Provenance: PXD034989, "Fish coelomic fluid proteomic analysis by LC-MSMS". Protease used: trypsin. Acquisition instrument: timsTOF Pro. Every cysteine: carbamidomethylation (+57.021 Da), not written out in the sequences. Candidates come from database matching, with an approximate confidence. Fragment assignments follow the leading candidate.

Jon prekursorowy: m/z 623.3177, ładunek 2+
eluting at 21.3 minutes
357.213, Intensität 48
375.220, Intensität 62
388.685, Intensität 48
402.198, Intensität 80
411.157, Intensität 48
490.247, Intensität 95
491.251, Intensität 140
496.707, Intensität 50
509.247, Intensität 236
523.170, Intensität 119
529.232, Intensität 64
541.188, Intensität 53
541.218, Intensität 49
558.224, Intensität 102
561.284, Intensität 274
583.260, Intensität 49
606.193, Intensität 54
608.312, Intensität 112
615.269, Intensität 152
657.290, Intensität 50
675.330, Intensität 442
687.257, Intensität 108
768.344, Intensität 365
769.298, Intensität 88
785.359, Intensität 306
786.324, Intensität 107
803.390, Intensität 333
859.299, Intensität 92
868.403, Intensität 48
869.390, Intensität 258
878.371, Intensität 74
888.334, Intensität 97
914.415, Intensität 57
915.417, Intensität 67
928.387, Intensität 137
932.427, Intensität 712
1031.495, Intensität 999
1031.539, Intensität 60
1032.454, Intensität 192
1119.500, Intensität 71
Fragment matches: 357.213 y3-H2O, 375.220 y3, 402.198 y7++, 490.247 y4, 561.284 y5, 675.330 y6, 803.390 y7, 914.415 y8-H2O, 915.417 y8-NH3, 932.427 y8, 1031.495 y9
Assignment: TIVEQNADEVK
Confidence: firm
PTMs: none
Monoisotopic mass: 1244.6248 Da
Precursor mass error: -3.2 ppm
Bonds covered: 7 of 10
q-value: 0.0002